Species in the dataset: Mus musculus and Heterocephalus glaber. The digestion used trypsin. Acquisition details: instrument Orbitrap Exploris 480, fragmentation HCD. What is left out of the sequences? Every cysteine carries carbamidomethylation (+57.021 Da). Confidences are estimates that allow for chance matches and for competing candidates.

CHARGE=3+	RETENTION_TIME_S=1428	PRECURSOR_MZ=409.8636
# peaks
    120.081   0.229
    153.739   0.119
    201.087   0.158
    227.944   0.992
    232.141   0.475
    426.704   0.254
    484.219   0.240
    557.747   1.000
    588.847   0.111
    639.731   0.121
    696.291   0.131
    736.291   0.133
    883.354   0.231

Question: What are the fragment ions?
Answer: 232.14 is y2 +GR; 696.29 is y6; 426.70 is y7^2 +R; 484.22 is y8^2 +D; 557.75 is y9^2 +F; 120.08 is immonium F

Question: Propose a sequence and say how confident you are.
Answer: LFDRYGEN(deam)GR
Probability: 0.98

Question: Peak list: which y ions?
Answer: y2, y6, y7, y8 and y9.

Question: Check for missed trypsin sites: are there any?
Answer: Total missed: 1 (after R4).

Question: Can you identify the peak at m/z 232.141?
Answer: The identity of the m/z 232.141 peak is y2: the last 2 residues (GR), charge 1+.